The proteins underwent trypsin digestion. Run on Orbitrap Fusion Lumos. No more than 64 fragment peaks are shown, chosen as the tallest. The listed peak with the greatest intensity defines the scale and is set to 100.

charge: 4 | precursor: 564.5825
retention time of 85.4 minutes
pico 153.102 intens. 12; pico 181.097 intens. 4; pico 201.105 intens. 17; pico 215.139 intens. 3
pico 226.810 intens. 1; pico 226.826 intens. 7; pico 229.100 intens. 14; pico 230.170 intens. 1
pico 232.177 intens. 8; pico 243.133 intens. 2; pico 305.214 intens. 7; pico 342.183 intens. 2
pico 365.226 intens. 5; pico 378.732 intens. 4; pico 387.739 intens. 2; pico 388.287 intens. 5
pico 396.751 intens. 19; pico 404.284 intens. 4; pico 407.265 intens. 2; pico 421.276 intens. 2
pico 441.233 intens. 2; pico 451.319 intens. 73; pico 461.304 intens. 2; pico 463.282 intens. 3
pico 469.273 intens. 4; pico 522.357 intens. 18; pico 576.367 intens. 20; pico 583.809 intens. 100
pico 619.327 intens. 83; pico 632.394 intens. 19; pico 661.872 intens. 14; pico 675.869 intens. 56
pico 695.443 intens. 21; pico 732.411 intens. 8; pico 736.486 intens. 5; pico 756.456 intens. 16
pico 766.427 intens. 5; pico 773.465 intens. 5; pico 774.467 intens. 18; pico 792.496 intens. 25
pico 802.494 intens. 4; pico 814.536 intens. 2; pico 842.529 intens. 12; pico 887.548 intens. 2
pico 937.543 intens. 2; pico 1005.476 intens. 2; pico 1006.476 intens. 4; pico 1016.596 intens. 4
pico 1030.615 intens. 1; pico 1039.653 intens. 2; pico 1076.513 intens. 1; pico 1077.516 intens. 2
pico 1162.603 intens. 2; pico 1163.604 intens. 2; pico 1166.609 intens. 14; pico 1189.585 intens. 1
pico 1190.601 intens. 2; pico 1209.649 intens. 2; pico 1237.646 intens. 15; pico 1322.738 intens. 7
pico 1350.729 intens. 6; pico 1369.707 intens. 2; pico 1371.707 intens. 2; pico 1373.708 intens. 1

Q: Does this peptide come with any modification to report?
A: Yes. Modification entry: a TMTpro tag on the N-terminus and a TMTpro tag on K15.

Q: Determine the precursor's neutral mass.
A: 2254.301 Da. Working: subtract the proton mass 1.00728 from the m/z, then multiply by 4.

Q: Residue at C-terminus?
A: Lysine, symbol K.

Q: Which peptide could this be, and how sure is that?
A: (+304.21)-RFSLEGGDALIPMLK(+304.21), 99%

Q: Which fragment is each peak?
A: b8++ = 583.809, b9++ = 619.327, y1 = 451.319, b10++ = 675.869, y4 = 792.496, y3 = 695.443, y4++ = 396.751, internal PM-CO = 201.105, b9 = 1237.646, b8 = 1166.609, internal PM = 229.100, b11++ = 732.411, whole tag = 305.214, a10 = 1322.738, b10 = 1350.729, b5++ = 469.273, internal LE-CO = 215.139, internal IPM = 342.183, internal LE = 243.133, a9 = 1209.649, b5 = 937.543

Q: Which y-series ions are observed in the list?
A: y1, y3 and y4.

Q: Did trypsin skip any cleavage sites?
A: Count: 1. Location: after R1.

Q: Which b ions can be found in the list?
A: b5, b8, b9, b10 and b11.

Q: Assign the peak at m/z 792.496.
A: Peak at m/z 792.496, assigned y4: the last 4 residues (PMLK), charge 1+.